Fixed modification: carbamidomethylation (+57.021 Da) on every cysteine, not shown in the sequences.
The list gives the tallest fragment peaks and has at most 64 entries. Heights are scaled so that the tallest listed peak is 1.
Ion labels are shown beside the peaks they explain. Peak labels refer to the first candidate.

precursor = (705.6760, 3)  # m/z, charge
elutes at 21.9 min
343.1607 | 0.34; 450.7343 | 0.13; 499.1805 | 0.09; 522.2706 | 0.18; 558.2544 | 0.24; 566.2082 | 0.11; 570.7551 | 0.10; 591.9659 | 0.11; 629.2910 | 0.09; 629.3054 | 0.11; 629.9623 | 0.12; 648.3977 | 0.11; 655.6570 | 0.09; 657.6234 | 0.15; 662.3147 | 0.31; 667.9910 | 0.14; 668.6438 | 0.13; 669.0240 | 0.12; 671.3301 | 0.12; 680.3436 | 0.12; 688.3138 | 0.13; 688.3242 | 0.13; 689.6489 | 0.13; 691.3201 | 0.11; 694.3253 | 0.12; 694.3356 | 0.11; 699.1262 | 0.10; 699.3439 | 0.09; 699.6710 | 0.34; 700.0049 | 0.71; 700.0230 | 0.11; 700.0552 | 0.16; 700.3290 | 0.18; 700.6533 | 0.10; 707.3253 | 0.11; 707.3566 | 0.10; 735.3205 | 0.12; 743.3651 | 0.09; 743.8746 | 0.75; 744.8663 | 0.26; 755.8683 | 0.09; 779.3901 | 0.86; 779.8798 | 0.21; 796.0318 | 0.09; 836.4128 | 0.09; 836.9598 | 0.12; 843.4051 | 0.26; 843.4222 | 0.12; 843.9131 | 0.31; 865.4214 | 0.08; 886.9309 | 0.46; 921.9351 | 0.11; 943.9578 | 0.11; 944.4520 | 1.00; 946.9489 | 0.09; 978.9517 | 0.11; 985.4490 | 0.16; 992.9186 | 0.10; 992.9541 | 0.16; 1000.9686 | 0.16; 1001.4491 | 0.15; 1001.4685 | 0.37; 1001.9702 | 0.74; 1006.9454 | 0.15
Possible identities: not identified
Observed mass: 2114.006 Da

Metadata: The biological source of the sample is Candidatus Lokiarchaeum ossiferum. The proteins were cleaved with trypsin. The instrument in this experiment was timsTOF HT.